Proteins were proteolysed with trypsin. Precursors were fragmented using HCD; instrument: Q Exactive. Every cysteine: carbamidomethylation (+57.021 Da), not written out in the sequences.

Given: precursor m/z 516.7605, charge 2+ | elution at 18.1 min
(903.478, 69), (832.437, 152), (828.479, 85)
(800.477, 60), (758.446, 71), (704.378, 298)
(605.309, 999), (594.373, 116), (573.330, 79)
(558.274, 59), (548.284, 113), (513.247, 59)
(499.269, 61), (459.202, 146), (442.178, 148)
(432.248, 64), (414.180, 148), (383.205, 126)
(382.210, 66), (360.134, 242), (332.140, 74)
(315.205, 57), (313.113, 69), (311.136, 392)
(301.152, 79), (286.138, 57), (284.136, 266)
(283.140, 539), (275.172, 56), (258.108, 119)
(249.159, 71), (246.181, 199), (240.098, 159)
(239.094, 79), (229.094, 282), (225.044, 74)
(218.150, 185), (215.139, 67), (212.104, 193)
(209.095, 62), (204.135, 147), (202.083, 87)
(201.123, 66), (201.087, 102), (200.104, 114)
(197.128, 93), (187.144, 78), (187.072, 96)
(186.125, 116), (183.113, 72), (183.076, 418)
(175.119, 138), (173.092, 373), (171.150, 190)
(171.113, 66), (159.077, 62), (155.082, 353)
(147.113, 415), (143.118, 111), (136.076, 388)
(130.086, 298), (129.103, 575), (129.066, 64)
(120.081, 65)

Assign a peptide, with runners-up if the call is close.
EAGAVGGNMVK
Estimated confidence: firm, 99%

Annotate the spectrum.
- 129.10: y1-H2O
- 130.09: y1-NH3
- 147.11: y1
- 173.09: a2
- 183.08: b2-H2O
- 200.10: internal-AGA
- 201.09: b2
- 229.09: internal-GGN
- 240.10: b3-H2O
- 246.18: y2
- 258.11: b3
- 311.14: b4-H2O
- 360.13: internal-GGNM
- 548.28: y5
- 605.31: y6
- 704.38: y7
- 832.44: y9
- 903.48: y10

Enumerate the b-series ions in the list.
b2 and b3.

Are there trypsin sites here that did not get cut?
Missed sites: 0.

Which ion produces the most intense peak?
m/z 605.309 is assigned as y6, that is, the last 6 residues (GGNMVK), charge 1+.